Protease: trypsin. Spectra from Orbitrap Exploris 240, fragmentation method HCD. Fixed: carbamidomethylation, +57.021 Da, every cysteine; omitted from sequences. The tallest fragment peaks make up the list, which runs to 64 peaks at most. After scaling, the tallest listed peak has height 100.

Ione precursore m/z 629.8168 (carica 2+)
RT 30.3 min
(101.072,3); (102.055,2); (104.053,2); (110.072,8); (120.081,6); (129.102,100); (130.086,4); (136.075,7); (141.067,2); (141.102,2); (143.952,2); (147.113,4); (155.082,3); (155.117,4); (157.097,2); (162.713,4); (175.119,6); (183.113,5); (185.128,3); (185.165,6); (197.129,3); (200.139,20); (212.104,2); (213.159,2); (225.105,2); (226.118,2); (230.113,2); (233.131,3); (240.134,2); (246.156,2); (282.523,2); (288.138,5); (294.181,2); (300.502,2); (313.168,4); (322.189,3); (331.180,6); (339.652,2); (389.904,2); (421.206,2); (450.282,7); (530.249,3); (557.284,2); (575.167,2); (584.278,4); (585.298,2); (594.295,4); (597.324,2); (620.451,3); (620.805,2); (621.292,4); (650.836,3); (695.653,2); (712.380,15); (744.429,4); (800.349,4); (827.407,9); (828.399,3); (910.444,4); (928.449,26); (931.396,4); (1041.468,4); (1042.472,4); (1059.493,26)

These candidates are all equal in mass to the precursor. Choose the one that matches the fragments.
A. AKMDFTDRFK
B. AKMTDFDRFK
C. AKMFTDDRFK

B, that is, AKMTDFDRFK.

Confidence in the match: confident
Matched peaks:
104.053,Imm-M
120.081,Imm-F
129.102,y1-H2O
130.086,y1-NH3
147.113,y1
183.113,b2-NH3
200.139,b2
294.181,y2
313.168,b3-H2O
331.180,b3
450.282,y3
530.249,y8^2
585.298,y9-H2O^2
594.295,y9^2
620.805,precursor-H2O^2
712.380,y5
827.407,y6
910.444,y7-H2O
928.449,y7
1042.472,y8-NH3
1059.493,y8